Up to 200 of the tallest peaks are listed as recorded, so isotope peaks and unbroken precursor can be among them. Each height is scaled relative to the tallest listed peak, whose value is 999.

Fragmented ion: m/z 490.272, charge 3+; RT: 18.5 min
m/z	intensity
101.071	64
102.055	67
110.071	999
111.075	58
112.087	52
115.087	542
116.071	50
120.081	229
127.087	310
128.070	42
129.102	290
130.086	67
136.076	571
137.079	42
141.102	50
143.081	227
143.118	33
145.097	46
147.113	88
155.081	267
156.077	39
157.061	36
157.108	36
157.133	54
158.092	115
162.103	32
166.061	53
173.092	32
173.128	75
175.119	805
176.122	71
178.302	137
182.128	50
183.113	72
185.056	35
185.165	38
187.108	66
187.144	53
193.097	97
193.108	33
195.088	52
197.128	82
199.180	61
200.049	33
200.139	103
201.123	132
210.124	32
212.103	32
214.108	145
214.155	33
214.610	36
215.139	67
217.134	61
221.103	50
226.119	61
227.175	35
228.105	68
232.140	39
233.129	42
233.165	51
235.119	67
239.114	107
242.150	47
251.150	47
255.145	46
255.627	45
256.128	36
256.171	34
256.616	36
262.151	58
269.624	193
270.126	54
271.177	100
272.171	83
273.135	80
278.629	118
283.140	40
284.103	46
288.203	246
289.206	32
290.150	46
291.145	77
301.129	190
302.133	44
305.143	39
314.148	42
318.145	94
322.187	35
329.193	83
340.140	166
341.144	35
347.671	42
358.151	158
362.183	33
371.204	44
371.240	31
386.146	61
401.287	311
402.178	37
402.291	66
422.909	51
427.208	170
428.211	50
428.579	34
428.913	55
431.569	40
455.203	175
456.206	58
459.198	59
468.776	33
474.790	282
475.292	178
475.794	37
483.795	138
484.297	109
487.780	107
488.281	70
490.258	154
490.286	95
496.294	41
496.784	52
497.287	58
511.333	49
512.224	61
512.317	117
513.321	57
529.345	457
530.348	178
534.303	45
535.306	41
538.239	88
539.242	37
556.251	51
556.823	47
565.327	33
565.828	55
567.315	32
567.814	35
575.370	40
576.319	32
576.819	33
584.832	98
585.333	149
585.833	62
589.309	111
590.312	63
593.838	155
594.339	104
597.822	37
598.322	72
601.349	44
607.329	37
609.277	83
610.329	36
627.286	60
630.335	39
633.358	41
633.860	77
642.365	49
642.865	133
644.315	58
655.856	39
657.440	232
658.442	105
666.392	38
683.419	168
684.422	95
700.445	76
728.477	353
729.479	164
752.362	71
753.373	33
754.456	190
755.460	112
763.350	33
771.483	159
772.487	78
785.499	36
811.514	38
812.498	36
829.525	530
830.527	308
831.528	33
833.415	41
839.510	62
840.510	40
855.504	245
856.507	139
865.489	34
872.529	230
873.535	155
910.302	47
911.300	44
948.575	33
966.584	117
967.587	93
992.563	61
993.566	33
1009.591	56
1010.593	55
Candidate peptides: unidentified
Measured neutral mass: 1467.794 Da

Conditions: The origin of the sample is Scylla paramamosain. Digestion enzyme: trypsin. The instrument in this experiment was Orbitrap Fusion Lumos; ions were fragmented by HCD.